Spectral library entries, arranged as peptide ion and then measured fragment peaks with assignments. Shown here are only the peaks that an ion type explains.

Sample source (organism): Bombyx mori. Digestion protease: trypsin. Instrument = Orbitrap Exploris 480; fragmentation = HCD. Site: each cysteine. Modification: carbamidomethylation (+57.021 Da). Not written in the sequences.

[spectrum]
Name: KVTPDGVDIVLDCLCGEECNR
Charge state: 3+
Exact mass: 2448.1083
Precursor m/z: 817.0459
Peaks
175.119 | 2509 y1 / 199.108 | 883 internal TP / 201.123 | 1112 internal VT / 229.119 | 1072 internal DI / 276.066 | 922 internal DC /
289.163 | 992 y2 / 328.189 | 969 internal VDI / 329.221 | 1208 b3 / 389.150 | 1060 internal LDC / 449.192 | 2037 y3 /
462.669 | 794 y7++ / 484.202 | 1153 internal PDGVD / 578.235 | 2737 y4 / 597.288 | 806 internal PDGVDI / 697.388 | 989 b7 /
707.279 | 1485 y5 / 764.301 | 8063 y6 / 812.417 | 4096 b8 / 907.298 | 952 y7-NH3 / 924.327 | 10000 y7 /
925.496 | 4597 b9 / 1024.568 | 4823 b10 / 1037.410 | 2455 y8 / 1137.659 | 1123 b11 / 1197.444 | 2295 y9 /
1252.690 | 1452 b12 / 1312.473 | 3088 y10 / 1425.557 | 1715 y11
Certainty: 0.99

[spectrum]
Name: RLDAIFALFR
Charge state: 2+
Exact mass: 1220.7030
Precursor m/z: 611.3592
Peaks
157.110 | 1593 y1-H2O / 157.133 | 3404 internal AI-CO / 158.093 | 1756 y1-NH3 / 175.119 | 8336 y1 / 185.130 | 1786 internal AI /
305.163 | 2929 y2-NH3 / 385.219 | 6149 b3 / 569.335 | 1373 b5 / 602.848 | 10000 prec-NH3++ / 653.383 | 1446 y5 /
716.409 | 1452 b6 / 787.453 | 4165 b7 / 837.499 | 6085 y7 / 872.541 | 1642 a8 / 900.537 | 3527 b8 /
952.511 | 3045 y8 / 1065.596 | 2770 y9
Certainty: 0.99

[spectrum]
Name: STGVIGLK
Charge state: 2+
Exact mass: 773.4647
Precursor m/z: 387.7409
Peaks
84.081 | 1501 Imm-K-NH3 / 86.097 | 10000 Imm-L/I / 129.102 | 4993 y1-H2O / 130.087 | 1136 y1-NH3 / 147.113 | 2708 y1 /
157.097 | 558 internal GV / 161.092 | 3926 a2 / 171.077 | 756 b2-H2O / 189.087 | 1962 b2 / 228.098 | 665 b3-H2O /
260.197 | 973 y2 / 317.220 | 2262 y3 / 327.204 | 1321 internal GVIG / 412.293 | 503 y4-H2O / 430.303 | 2281 y4 /
529.372 | 652 y5 / 586.394 | 5073 y6 / 687.443 | 521 y7
Certainty: 0.99

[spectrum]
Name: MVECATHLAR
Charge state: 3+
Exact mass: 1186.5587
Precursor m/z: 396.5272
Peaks
133.044 | 1346 Imm-C(cam) / 175.119 | 5077 y1 / 203.122 | 10000 a2 / 246.157 | 2270 y2 / 248.654 | 1474 y4++ /
322.189 | 1078 internal HLA / 359.241 | 3639 y3 / 414.713 | 1752 y7++ / 470.229 | 2542 y8-H2O++ / 496.300 | 3994 y4 /
597.349 | 3972 y5 / 668.387 | 4726 y6 / 828.415 | 3656 y7
Certainty: 0.99